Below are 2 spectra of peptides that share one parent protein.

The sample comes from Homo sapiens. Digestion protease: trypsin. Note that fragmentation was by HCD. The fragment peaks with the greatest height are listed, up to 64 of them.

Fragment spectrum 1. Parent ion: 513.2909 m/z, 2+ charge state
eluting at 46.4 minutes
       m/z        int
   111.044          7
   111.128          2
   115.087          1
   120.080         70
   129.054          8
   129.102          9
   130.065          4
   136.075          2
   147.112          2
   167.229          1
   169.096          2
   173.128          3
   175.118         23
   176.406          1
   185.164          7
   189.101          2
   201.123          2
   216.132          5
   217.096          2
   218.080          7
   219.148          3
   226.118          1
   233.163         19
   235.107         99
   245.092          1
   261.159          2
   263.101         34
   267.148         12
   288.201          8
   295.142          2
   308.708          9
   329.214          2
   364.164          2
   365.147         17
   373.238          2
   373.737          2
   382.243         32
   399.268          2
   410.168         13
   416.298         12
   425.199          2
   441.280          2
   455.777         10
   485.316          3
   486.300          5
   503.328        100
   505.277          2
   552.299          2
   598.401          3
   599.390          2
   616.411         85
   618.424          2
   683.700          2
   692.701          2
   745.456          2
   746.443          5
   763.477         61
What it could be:
* N[+0.9840]FFLSKIR	high, 99%
Marked peaks: 120.080 is Imm-F, 173.128 is internal LS-CO, 175.118 is y1, 201.123 is internal LS, 216.132 is internal SK, 233.163 is internal FL-CO, 235.107 is a2, 245.092 is b2-H2O, 261.159 is internal FL, 263.101 is b2, 267.148 is internal FF-CO, 288.201 is y2, 295.142 is internal FF, 308.708 is y5 2+, 329.214 is internal LSK, 373.238 is y6-H2O 2+, 382.243 is y6 2+, 399.268 is y3-NH3, 410.168 is b3, 416.298 is y3, 455.777 is y7 2+, 485.316 is y4-H2O, 486.300 is y4-NH3, 503.328 is y4, 598.401 is y5-H2O, 599.390 is y5-NH3, 616.411 is y5, 763.477 is y6

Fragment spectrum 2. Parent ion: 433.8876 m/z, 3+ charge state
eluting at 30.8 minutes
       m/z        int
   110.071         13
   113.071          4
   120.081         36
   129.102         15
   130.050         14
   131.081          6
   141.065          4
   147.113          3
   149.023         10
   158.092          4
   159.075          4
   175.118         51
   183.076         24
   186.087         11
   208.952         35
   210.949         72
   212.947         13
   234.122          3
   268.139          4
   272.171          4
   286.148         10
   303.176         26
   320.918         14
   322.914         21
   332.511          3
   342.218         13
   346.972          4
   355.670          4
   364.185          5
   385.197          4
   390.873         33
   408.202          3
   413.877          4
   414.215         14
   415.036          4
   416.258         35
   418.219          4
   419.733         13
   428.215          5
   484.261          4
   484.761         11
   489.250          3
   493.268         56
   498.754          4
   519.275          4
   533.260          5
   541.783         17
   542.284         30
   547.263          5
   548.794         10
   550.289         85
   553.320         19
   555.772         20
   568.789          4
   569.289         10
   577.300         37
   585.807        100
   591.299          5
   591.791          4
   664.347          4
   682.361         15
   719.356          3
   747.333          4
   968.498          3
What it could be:
* [+42.0106]-SANFREHIQR	high, 99%
Marked peaks: 110.071 is Imm-H, 120.081 is Imm-F, 130.050 is b1, 158.092 is y1-NH3, 175.118 is y1, 183.076 is b2-H2O, 186.087 is internal AN, 286.148 is y2-NH3, 303.176 is y2, 390.873 is y9 3+, 416.258 is y3, 418.219 is internal NFR, 419.733 is y6 2+, 428.215 is parent-NH3 3+, 484.261 is y7-H2O 2+, 493.268 is y7 2+, 547.263 is internal NFRE, 550.289 is y8 2+, 553.320 is y4, 577.300 is y9-NH3 2+, 585.807 is y9 2+, 664.347 is y5-H2O, 682.361 is y5, 747.333 is b6, 968.498 is y7-NH3

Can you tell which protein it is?
E3 ubiquitin-protein ligase RNF114 (RNF114, Q9Y508).

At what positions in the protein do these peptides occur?
NFFLSKIR (97-104), SANFREHIQR (188-197).

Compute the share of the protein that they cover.
They account for 18 of the protein's 228 residues (8%).